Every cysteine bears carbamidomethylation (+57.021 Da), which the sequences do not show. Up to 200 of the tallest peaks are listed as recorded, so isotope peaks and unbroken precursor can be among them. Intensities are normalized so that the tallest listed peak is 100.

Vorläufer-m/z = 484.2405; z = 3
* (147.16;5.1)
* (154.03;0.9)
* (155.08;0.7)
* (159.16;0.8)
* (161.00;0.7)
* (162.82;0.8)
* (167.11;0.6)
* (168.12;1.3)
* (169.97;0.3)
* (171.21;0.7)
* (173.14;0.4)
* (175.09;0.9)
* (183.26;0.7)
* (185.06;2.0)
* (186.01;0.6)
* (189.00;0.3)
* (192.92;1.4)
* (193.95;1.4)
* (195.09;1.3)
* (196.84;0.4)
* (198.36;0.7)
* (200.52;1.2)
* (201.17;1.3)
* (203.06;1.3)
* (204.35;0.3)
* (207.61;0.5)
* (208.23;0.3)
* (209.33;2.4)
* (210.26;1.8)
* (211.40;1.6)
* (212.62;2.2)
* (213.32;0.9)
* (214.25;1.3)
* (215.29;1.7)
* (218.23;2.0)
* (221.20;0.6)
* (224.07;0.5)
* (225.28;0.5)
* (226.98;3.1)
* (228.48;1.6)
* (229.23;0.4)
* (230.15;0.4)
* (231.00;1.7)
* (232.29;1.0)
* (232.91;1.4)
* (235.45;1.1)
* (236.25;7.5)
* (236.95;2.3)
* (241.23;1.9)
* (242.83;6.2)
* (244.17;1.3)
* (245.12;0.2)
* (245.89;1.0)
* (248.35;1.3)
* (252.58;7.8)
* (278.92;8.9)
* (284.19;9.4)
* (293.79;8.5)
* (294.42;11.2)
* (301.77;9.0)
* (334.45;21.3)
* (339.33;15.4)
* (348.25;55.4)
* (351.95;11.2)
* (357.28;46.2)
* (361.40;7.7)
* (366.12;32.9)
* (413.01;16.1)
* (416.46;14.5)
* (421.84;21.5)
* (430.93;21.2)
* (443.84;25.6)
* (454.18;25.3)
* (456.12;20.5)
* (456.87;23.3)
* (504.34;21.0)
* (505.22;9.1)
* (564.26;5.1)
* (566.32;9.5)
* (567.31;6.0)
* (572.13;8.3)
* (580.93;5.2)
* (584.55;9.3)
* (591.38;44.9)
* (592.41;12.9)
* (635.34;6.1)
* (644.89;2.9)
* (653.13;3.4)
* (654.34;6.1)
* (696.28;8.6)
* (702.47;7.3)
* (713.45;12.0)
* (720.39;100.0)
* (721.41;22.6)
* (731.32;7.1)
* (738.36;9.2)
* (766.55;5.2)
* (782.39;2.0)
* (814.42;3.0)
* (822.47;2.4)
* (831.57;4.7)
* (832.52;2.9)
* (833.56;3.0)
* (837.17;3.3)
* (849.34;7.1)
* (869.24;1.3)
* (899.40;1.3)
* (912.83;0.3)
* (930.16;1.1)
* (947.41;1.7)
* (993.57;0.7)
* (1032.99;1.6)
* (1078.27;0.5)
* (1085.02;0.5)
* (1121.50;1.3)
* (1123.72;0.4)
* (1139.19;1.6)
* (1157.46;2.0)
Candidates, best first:
1. [Acetyl]-TKDNTEESPIFK, 80%
2. anything else, 20%
Fragment annotation: y1 = 147.16, y2 = 294.42, y4 = 504.34, y5 = 591.38, y6 = 720.39, y7 = 849.34, y11^2 = 654.34, b5^2 = 301.77, b6 = 731.32, b6^2 = 366.12, b7^2 = 430.93, b11^2 = 653.13, y6-18 = 702.47, y6-18^2 = 351.95, y7-18^2 = 416.46, b6-18^2 = 357.28, b7-18^2 = 421.84, y4 iso1 = 505.22, y5 iso1 = 592.41, y6 iso1 = 721.41

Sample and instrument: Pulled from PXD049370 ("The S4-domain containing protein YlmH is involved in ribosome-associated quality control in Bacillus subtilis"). The specimen is from Bacillus subtilis subsp. subtilis str. 168. Sample details: strain: 168; material: cells; medium: LB; extract: anti-FLAG affinity pull-down, in-gel tryptic digest. The protease used was trypsin. Mass spectrometer: Q Exactive Plus. Low-resolution MS/MS; allow 0.5 m/z on fragment masses.